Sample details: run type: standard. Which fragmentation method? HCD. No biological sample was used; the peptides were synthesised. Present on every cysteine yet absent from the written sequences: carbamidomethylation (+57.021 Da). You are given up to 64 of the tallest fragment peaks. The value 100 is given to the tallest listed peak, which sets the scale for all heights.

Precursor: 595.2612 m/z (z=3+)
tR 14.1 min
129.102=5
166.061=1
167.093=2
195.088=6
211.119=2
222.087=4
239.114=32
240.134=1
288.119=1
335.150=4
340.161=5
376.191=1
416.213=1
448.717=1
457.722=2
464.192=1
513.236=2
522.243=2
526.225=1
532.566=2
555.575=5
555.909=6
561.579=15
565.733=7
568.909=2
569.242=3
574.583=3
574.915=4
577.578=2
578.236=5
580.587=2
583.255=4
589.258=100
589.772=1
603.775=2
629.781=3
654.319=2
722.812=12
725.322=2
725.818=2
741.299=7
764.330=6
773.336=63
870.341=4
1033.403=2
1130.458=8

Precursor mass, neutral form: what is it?
(m/z − 1.00728) × 3 = 1782.762 Da.

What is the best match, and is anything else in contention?
THTGEKPYEYNECR (99%)

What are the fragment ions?
211.119 a2 | 239.114 b2 | 288.119 int(TGE) | 335.150 y2 | 340.161 b3 | 376.191 b7++ | 416.213 int(TGEK) | 448.717 b8-H2O++ | 457.722 b8++ | 464.192 y3 | 513.236 b9-H2O++ | 522.243 b9++ | 526.225 b5 | 561.579 y13+++ | 565.733 y8++ | 578.236 y4 | 589.258 prec-H2O+++ | 603.775 b10++ | 629.781 y9++ | 654.319 b6 | 722.812 y11++ | 725.322 b12++ | 725.818 b12++ 13C | 741.299 y5 | 764.330 y12-H2O++ | 773.336 y12++ | 870.341 y6 | 1033.403 y7 | 1130.458 y8